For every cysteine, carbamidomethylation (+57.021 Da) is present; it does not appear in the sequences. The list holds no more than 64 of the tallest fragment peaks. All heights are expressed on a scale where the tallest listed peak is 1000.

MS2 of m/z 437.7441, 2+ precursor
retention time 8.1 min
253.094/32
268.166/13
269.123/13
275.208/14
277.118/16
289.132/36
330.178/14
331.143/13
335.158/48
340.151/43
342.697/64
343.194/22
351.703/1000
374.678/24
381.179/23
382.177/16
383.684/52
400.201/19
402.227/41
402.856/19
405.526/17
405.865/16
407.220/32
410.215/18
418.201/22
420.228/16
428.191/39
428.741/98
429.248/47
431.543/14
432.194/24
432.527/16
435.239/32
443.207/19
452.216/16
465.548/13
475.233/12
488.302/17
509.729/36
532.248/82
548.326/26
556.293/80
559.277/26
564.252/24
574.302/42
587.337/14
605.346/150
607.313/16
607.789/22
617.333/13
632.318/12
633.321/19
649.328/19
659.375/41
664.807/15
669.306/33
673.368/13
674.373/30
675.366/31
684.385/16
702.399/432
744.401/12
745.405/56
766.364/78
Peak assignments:
mz,ion
268.166,internal-PGL
275.208,y2
289.132,internal-CK
331.143,internal-GLC
343.194,y6-NH3^2+
351.703,y6^2+
402.227,y7^2+
428.741,p-H2O^2+
435.239,y3
548.326,y4
556.293,internal-PGLCK
605.346,y5
702.399,y6
Rank 1: ATPGLCKK 0.99
Modified residues: only the fixed ones; Formula: C37H67N11O11S; Theoretical neutral mass: 873.4742 Da; Precursor mass error: -0.7 ppm; Intensity explained: 59%; Measured neutral mass: 873.474 Da; Residues the ladder does not order: none

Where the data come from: Source species: Myxococcus xanthus. Conditions of this sample: material: cells; treatment: biotin 100 µM and cephalexin 35 µg/ml; time: 4 h; medium: 1% CTT liquid medium; extract: streptavidin enrichment of biotinylated proteins, on-bead tryptic digest. Protein digestion was performed with trypsin. Spectra were recorded on Orbitrap Exploris 480 using HCD fragmentation.